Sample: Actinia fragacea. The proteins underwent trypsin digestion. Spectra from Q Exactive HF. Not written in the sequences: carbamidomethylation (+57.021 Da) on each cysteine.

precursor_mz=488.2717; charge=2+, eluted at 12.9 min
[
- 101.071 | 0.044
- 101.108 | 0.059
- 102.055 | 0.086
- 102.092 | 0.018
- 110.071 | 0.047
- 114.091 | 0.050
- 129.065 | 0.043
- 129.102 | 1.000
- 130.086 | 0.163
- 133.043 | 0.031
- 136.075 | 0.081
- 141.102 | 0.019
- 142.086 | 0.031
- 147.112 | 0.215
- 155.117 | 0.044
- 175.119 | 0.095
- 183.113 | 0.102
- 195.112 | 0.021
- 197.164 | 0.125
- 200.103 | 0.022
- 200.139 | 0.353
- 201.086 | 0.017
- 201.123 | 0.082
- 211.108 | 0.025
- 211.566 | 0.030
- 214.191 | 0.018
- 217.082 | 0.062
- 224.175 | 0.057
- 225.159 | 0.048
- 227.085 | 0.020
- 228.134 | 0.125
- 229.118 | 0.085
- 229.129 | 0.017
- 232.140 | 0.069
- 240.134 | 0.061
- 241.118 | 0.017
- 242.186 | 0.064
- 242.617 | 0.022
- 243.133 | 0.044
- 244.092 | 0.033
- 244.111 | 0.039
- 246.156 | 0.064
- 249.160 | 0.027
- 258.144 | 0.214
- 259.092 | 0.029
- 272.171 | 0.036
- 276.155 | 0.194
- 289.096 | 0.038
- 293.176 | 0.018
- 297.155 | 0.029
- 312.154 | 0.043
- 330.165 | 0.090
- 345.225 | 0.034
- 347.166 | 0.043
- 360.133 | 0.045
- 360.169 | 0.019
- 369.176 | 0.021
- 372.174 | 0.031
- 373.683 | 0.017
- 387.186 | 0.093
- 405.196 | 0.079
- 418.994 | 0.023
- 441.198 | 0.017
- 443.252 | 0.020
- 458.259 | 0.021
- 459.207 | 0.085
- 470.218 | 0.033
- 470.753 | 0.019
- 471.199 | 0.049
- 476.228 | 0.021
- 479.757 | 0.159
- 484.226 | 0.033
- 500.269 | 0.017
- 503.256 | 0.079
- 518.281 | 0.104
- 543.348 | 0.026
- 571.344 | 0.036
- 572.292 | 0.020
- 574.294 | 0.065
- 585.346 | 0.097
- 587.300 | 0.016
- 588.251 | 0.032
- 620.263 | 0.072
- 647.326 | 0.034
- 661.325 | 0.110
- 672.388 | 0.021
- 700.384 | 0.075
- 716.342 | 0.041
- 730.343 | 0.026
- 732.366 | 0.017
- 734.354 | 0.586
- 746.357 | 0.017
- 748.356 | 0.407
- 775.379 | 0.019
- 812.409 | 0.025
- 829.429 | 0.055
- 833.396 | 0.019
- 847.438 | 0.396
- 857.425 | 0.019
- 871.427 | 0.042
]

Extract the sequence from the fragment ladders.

The precursor has m/z 488.2717 and charge 2+, which gives a neutral mass of 974.529 Da.

y series, C-terminal end first, starting from the mass of water plus a proton (19.018):
y1 147.112: +128.094 = K
y2 276.155: +129.043 = E
y3 405.196: +129.041 = E
y4 518.281: +113.085 = L/I
y5 647.326: +129.045 = E
y6 734.354: +87.028 = S
y7 847.438: +113.084 = L/I
From: last y ion; to: whole peptide (MH+); difference: 128.10 = K

b series, read from the N-terminus, starting from a proton (1.007):
b2 242.186: +241.179 = possibly K + L/I (order not shown)
b4 458.259: +216.073 = possibly D + T, or E + S (order not shown)
b5 571.344: +113.085 = L/I
b6 700.384: +129.040 = E
b7 829.429: +129.045 = E
Interval from the last b ion to the full peptide (MH+ less H2O): 128.10 = K

We match the spectrum to KLSEIEEK, calculated mass 974.528 Da. The masses do not tell L from I, so that choice is not read from the ladders.

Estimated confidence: 99%
Identified fragments:
ion	m/z
y1-H2O	129.10
y6	734.35
y7	847.44
y1	147.11
y2-H2O	258.14
y2	276.16
y1-NH3	130.09
parent-NH3++	479.76
y4	518.28
y3-H2O	387.19
LSE internal	330.17
E immonium	102.06
SEIE internal	459.21
y3	405.20
b6	700.38
b2	242.19
a1	101.11
b2-H2O	224.18
b7	829.43
b2-NH3	225.16
LSE-H2O internal	312.15
y6-H2O	716.34
b5	571.34
y5	647.33
EIE internal	372.17
a5	543.35
b7-NH3	812.41
a6	672.39
b4	458.26
LSEI internal	443.25
a2	214.19
y4-H2O	500.27